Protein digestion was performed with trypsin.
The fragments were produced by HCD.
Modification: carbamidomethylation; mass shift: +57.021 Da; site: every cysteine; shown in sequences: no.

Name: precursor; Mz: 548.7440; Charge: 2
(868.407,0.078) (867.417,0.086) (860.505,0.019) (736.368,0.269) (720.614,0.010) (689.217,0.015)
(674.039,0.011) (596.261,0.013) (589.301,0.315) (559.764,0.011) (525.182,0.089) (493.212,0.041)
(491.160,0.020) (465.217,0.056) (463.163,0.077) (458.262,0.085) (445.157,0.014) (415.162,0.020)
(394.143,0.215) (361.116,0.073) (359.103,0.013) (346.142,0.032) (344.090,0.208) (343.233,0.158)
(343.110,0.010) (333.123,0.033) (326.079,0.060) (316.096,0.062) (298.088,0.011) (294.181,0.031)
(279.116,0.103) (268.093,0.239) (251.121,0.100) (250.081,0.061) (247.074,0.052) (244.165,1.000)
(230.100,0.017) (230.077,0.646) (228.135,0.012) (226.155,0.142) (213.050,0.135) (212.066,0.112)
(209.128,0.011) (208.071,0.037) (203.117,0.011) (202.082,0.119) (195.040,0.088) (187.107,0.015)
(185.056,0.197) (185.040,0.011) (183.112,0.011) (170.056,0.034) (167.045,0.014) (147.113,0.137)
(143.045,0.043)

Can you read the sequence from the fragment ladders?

Converting the precursor at m/z 548.7440 (2+) to neutral mass gives 1095.473 Da.

Stepping through the y ions from the C-terminus, beginning from water plus a proton (19.018):
y1 147.113: +128.095 = K
y2 244.165: +97.052 = P
y3 343.233: +99.068 = V
y4 458.262: +115.029 = D
y5 589.301: +131.039 = M
y6 736.368: +147.067 = F
y7 867.417: +131.049 = M
MH+ minus the last y ion: 229.06 = tentatively D + N, order unknown

b fragments, read from the N-terminus, starting with one proton (1.007):
b2 230.077: +229.070 = tentatively D + N, order unknown
b3 361.116: +131.039 = M

Result: (229.070 Da)MFMDVPK, incomplete where a mass is shown.

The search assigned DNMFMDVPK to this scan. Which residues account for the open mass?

- DN: calculated 229.070, observed 229.070
Its calculated mass is 1095.473 Da, and the precursor gives 1095.473.

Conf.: 0.99
Fragment ions: 147.113 y1; 202.082 a2; 212.066 b2-H2O; 213.050 b2-NH3; 226.155 y2-H2O; 230.077 b2; 244.165 y2; 247.074 internal-MD; 251.121 internal-MF-CO; 279.116 internal-MF; 333.123 a3; 343.110 b3-H2O; 343.233 y3; 344.090 b3-NH3; 346.142 internal-MDV; 361.116 b3; 394.143 internal-FMD; 458.262 y4; 491.160 b4-NH3; 493.212 internal-FMDV; 525.182 internal-MFMD; 589.301 y5; 736.368 y6; 867.417 y7